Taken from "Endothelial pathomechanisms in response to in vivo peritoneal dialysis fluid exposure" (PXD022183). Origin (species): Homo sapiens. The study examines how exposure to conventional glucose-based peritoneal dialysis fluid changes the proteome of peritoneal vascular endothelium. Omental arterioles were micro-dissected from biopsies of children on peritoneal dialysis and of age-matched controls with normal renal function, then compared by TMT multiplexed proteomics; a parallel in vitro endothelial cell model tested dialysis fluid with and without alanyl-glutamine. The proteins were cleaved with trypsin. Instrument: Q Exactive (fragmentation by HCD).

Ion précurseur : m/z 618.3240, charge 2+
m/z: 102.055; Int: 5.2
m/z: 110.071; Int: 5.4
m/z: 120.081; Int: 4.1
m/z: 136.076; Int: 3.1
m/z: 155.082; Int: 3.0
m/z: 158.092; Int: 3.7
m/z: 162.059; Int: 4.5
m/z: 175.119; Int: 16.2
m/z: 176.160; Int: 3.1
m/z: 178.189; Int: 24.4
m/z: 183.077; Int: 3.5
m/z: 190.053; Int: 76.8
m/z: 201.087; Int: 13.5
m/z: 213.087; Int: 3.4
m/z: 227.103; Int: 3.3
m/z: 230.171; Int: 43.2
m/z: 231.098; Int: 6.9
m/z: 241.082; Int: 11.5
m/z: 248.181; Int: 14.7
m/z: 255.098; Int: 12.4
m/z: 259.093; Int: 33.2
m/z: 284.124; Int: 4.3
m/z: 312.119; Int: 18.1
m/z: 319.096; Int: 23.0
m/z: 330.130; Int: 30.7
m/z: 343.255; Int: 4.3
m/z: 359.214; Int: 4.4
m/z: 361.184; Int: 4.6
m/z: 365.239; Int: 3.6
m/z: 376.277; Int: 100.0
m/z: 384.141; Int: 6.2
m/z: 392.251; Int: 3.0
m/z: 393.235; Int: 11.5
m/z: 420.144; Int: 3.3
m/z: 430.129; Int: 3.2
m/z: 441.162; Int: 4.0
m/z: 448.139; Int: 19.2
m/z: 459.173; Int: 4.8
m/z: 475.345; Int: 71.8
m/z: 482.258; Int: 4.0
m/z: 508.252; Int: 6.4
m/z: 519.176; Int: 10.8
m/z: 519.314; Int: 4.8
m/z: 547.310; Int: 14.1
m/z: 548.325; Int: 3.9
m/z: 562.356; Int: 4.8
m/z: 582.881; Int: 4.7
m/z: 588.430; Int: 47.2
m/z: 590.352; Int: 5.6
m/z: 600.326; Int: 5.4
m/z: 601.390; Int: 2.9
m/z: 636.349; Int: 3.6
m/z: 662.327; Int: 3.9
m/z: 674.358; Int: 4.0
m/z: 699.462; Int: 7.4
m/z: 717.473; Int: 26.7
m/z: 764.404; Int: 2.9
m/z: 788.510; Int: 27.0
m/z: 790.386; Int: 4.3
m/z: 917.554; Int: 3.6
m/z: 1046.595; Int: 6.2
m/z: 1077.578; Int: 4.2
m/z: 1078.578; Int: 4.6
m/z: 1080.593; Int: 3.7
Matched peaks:
y1: 376.277
b1: 190.053
y2: 475.345
y3: 588.430
intact tag: 230.171
internal EE: 259.093
internal EEA: 330.130
y5: 788.510
y4: 717.473
b2: 319.096
b3: 448.139
internal EEA-H2O: 312.119
internal EA: 201.087
b2-CH4SO: 255.098
internal EE-H2O: 241.082
b4: 519.176
y4-H2O: 699.462
internal EE-CO: 231.098
b3-CH4SO: 384.141
y7: 1046.595
imm E: 102.055
internal EEAE: 459.173
a1: 162.059
y6: 917.554
internal EA-H2O: 183.077
a3: 420.144
b3-H2O: 430.129
Best candidate: [Acetyl]-M[Oxidation]EEAELVK[TMT6plex], probability 99%
PTMs: acetylation on the N-terminus, oxidation on M1 and a TMT 6/10/11-plex tag on K8
Calculated monoisotopic mass: 1234.6318 Da
Backbone bonds with an ion: 7 of 7
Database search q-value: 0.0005
Source protein: Palmdelphin (PALMD, Q9NP74)
Species: Homo sapiens
Order not fixed by the main ion series: none